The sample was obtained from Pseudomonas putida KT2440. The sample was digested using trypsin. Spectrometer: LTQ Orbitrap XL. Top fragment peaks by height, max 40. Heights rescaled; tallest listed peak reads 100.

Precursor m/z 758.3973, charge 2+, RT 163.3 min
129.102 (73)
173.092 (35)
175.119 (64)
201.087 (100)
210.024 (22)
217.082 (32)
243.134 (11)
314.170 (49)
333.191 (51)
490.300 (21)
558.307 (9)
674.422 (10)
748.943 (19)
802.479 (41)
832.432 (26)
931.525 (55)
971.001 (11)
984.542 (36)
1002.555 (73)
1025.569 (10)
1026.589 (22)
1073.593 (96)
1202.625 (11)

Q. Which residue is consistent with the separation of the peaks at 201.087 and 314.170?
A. A difference of 113.083 is observed; it matches leucine or isoleucine (L/I), residue mass 113.084.

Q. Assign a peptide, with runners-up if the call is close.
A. AELEAAEQALTLTR [probable]

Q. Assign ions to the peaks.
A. a2 173.092; y1 175.119; b2 201.087; internal EL 243.134; b3 314.170; y4 490.300; y6 674.422; y7 802.479; y8 931.525; y9-18 984.542; y9 1002.555; y10 1073.593; y11 1202.625

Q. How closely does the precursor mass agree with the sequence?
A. Calculated m/z 758.4043 implies an error of -9.2 ppm.

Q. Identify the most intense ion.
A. The identity of the m/z 201.087 peak is b2: the first 2 residues (AE), charge 1+.

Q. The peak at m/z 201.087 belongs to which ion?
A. The ion at m/z 201.087 is b2, corresponding to the first 2 residues (AE), charge 1+.

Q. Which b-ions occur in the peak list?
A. b2 and b3.